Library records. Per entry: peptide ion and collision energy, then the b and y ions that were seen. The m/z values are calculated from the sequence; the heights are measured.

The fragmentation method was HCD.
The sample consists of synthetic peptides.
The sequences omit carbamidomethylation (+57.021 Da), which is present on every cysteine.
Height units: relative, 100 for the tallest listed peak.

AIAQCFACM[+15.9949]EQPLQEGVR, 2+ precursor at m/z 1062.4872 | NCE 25
(175.119) 9 "y1", (185.128) 7 "b2", (331.209) 23 "y3", (384.224) 7 "b4",
(460.251) 25 "y4", (588.310) 21 "y5", (798.447) 100 "y7", (870.879) 8 "y14++",
(926.505) 22 "y8", (934.908) 6 "y15++", (970.427) 19 "y16++", (1055.548) 17 "y9",
(1198.469) 9 "b10", (1202.583) 7 "y10", (1326.528) 31 "b11", (1362.614) 35 "y11",
(1433.651) 27 "y12", (1580.720) 11 "y13", (1740.750) 8 "y14"

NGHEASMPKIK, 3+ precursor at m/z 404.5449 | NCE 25
(147.113) 8 "y1", (172.072) 2 "b2", (243.176) 30 "y4++", (255.109) 1 "b5++",
(260.197) 10 "y2", (298.625) 3 "b6++", (308.696) 2 "y5++", (309.131) 5 "b3",
(352.212) 1 "y6++", (364.145) 1 "b7++", (387.731) 2 "y7++", (388.292) 6 "y3",
(438.173) 5 "b4", (452.252) 3 "y8++", (485.345) 100 "y4", (509.210) 8 "b5",
(520.781) 10 "y9++", (533.261) 2 "b10++", (549.292) 11 "y10++", (596.242) 42 "b6",
(616.385) 5 "y5", (703.417) 4 "y6", (727.283) 5 "b7", (774.454) 2 "y7",
(903.497) 2 "y8"

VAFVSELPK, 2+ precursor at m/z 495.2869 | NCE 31
(147.113) 5 "y1", (171.113) 56 "b2", (244.166) 75 "y2", (318.181) 19 "b3",
(357.250) 16 "y3", (410.234) 5 "y7++", (445.753) 1 "y8++", (486.292) 7 "y4",
(573.324) 87 "y5", (672.393) 62 "y6", (819.461) 100 "y7", (890.498) 49 "y8"

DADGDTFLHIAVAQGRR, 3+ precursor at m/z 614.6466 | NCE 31
(175.119) 16 "y1", (187.071) 43 "b2", (294.172) 1 "y5++", (302.098) 12 "b3",
(343.706) 1 "y6++", (359.120) 3 "b4", (379.225) 5 "y7++", (388.242) 1 "y3",
(435.767) 7 "y8++", (474.147) 3 "b5", (504.297) 26 "y9++", (560.839) 27 "y10++",
(575.194) 1 "b6", (587.337) 3 "y5", (634.373) 35 "y11++", (684.897) 67 "y12++",
(686.406) 3 "y6", (742.410) 25 "y13++", (757.443) 5 "y7", (770.921) 83 "y14++",
(828.434) 100 "y15++", (834.410) 2 "b16++", (863.953) 2 "y16++", (1007.586) 2 "y9"

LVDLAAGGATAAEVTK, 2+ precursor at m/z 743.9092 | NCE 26
(147.113) 3 "y1", (213.160) 15 "b2", (248.160) 7 "y2", (328.187) 52 "b3",
(347.229) 6 "y3", (441.271) 14 "b4", (476.271) 6 "y4", (488.259) 1 "y11++",
(512.308) 21 "b5", (523.777) 2 "y12++", (547.309) 6 "y5", (580.320) 1 "y13++",
(583.345) 14 "b6", (618.346) 8 "y6", (637.833) 1 "y14++", (640.366) 5 "b7",
(697.388) 3 "b8", (719.393) 16 "y7", (768.425) 3 "b9", (790.430) 10 "y8",
(847.452) 28 "y9", (869.473) 1 "b10", (904.473) 97 "y10", (940.510) 1 "b11",
(975.511) 100 "y11", (1011.547) 1 "b12", (1046.548) 58 "y12", (1140.589) 1 "b13",
(1159.632) 8 "y13", (1239.658) 1 "b14", (1274.659) 22 "y14"

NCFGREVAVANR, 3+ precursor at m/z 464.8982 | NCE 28
(175.119) 3 "y1", (180.603) 1 "y3++", (230.137) 4 "y4++", (265.656) 1 "y5++",
(275.081) 11 "b2", (289.162) 3 "y2", (318.140) 1 "b5++", (360.199) 25 "y3",
(382.661) 3 "b6++", (422.149) 2 "b3", (432.195) 1 "b7++", (457.762) 2 "y8++",
(459.267) 23 "y4", (467.714) 1 "b8++", (486.273) 36 "y9++", (530.305) 29 "y5",
(559.807) 100 "y10++", (629.373) 2 "y6", (639.822) 22 "y11++", (758.416) 2 "y7",
(764.314) 5 "b6", (863.383) 1 "b7", (934.420) 3 "b8"

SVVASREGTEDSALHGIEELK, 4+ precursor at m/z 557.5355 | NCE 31
(147.113) 16 "y1", (187.108) 40 "b2", (260.197) 25 "y2", (286.176) 5 "b3",
(357.213) 1 "b4", (389.239) 3 "y3", (413.227) 25 "y7++", (469.769) 5 "y8++",
(505.287) 3 "y9++", (518.282) 4 "y4", (548.803) 14 "y10++", (606.317) 3 "y11++",
(624.310) 13 "y17+++", (631.366) 2 "y5", (647.989) 47 "y18+++", (670.838) 1 "y12++",
(681.011) 100 "y19+++", (688.388) 30 "y6", (714.034) 1 "y20+++", (814.394) 1 "y15++",
(825.446) 22 "y7", (935.961) 1 "y17++", (938.531) 5 "y8", (971.479) 1 "y18++",
(1218.560) 3 "b12"

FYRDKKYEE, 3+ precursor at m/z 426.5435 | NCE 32
(148.060) 36 "y1", (234.124) 1 "b3++", (277.103) 3 "y2", (291.637) 1 "b4++",
(348.682) 3 "y5++", (355.685) 1 "b5++", (419.732) 10 "b6++", (440.166) 3 "y3",
(467.240) 5 "b3", (484.246) 18 "y7++", (501.264) 26 "b7++", (565.777) 100 "y8++",
(565.785) 100 "b8++", (568.261) 6 "y4", (582.267) 20 "b4", (696.356) 3 "y5",
(710.362) 10 "b5", (811.383) 2 "y6", (838.457) 7 "b6", (967.484) 2 "y7"

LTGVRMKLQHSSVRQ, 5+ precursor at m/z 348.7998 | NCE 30
(147.076) 18 "y1", (215.139) 4 "b2", (245.143) 3 "y4++", (303.178) 31 "y2",
(343.208) 12 "b9+++", (357.188) 35 "y6++", (393.736) 3 "b7++", (402.246) 33 "y3",
(457.254) 7 "y11+++", (477.759) 9 "y8++", (489.278) 66 "y4", (490.277) 38 "y12+++",
(509.284) 100 "y13+++", (541.807) 5 "y9++", (576.310) 96 "y5", (713.369) 38 "y6",
(841.427) 5 "y7"

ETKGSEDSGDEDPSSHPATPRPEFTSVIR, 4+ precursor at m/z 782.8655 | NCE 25
(175.119) 4 "y1", (231.098) 1 "b2", (359.193) 1 "b3", (416.214) 2 "b4",
(490.940) 2 "y13+++", (503.246) 2 "b5", (503.702) 1 "b10++", (536.627) 4 "y14+++",
(565.637) 2 "y15+++", (594.648) 2 "y16+++", (601.338) 4 "y10++", (625.736) 1 "b12++",
(626.999) 100 "y17+++", (632.289) 2 "b6", (651.862) 3 "y11++", (665.341) 7 "y18+++",
(687.380) 3 "y12++", (708.355) 4 "y19+++", (722.420) 1 "y6", (735.907) 79 "y13++",
(747.316) 4 "b7", (765.705) 4 "y21+++", (794.716) 8 "y22+++", (804.436) 8 "y14++",
(829.824) 4 "b16++", (833.058) 5 "y23+++", (847.952) 7 "y15++", (876.072) 2 "y24+++",
(891.468) 6 "y16++", (905.083) 3 "y25+++", (924.090) 15 "y26+++", (939.995) 27 "y17++",
(948.515) 2 "y8", (966.788) 2 "y27+++", (985.448) 1 "b28+++", (997.508) 4 "y18++",
(1006.396) 4 "b10", (1062.029) 2 "y19++", (1135.439) 2 "b11", (1148.054) 1 "y21++",
(1250.465) 15 "b12", (1521.582) 1 "b15"

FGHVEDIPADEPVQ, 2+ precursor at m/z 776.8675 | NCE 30
(147.076) 60 "y1", (246.145) 13 "y2", (343.198) 75 "y3", (399.693) 1 "b7++",
(441.224) 12 "b4", (448.219) 2 "b8++", (472.240) 3 "y4", (483.738) 1 "b9++",
(541.251) 7 "b10++", (570.267) 10 "b5", (587.267) 1 "y5", (605.772) 4 "b11++",
(654.299) 3 "b12++", (658.304) 1 "y6", (685.294) 35 "b6", (755.357) 23 "y7",
(798.378) 100 "b7", (868.441) 1 "y8", (895.431) 2 "b8", (966.468) 8 "b9",
(983.468) 1 "y9", (1081.495) 11 "b10", (1210.537) 38 "b11", (1307.590) 1 "b12",
(1406.659) 5 "b13"

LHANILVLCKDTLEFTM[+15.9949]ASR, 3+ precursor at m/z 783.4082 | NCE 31
(175.119) 16 "y1", (251.150) 100 "b2", (322.187) 34 "b3", (436.230) 19 "b4",
(549.314) 32 "b5", (581.271) 13 "y5", (657.822) 12 "y11++", (662.398) 18 "b6",
(728.340) 35 "y6", (737.837) 9 "y12++", (761.467) 30 "b7", (794.379) 19 "y13++",
(843.913) 10 "y14++", (857.382) 32 "y7", (874.551) 12 "b8", (900.455) 12 "y15++",
(970.466) 25 "y8", (1014.019) 13 "y17++", (1049.537) 55 "y18++", (1071.514) 28 "y9",
(1186.541) 27 "y10", (1314.636) 9 "y11", (1474.667) 9 "y12", (1587.750) 10 "y13"